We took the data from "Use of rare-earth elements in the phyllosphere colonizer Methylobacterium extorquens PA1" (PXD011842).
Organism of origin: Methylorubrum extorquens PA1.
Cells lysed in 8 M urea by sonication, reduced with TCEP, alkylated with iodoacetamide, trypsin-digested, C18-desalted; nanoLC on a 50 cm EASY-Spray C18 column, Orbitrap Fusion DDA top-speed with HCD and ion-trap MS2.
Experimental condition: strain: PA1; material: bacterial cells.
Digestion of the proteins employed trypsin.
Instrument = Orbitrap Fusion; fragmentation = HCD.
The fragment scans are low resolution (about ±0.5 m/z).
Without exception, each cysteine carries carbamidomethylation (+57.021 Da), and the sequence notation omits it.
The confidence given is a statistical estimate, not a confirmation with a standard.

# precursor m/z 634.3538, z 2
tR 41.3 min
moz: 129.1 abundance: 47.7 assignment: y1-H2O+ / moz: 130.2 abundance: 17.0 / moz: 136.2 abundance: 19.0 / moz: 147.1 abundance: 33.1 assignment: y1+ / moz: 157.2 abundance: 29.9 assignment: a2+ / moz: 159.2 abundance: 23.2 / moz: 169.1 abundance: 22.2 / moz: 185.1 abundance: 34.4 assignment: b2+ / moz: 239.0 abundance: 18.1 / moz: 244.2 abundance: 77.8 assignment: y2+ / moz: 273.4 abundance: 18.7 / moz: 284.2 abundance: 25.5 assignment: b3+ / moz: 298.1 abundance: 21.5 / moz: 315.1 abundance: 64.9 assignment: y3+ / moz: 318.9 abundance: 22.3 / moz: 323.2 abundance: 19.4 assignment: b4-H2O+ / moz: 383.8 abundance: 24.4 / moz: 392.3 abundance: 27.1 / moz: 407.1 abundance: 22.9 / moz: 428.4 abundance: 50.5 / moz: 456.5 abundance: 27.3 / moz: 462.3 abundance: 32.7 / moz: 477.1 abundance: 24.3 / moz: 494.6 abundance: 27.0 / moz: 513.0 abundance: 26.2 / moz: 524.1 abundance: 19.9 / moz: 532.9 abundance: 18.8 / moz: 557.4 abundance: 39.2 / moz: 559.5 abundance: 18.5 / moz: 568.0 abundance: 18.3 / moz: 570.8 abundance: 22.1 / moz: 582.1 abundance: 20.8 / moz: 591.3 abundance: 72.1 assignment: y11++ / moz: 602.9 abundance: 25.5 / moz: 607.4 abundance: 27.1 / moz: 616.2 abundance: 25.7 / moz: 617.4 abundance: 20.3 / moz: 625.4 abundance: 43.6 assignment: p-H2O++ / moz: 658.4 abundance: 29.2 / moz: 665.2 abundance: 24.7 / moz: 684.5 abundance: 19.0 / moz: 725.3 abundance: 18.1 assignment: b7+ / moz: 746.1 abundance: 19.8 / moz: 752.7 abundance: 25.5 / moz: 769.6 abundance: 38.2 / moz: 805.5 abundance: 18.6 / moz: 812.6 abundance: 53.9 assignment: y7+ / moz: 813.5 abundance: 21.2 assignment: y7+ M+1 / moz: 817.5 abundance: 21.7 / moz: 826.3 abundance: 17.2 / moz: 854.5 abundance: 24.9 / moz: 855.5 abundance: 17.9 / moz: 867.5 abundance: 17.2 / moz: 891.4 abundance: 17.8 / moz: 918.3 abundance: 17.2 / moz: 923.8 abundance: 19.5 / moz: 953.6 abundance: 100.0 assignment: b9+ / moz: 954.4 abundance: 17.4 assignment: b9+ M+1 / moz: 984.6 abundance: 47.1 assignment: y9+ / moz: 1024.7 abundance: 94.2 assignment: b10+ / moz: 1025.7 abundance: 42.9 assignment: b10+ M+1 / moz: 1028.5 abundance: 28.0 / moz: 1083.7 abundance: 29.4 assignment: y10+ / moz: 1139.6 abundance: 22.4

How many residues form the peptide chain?
Residues: 12.

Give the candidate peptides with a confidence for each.
1. SPVGDIRIDAPK | 0.99

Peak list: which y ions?
y1, y2, y3, y7, y9, y10 and y11.

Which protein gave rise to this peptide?
2-dehydropantoate 2-reductase (TK0001_2835, A0A2N9APZ3), residues 47 to 58; the same sequence is also encoded elsewhere (other genes: 1).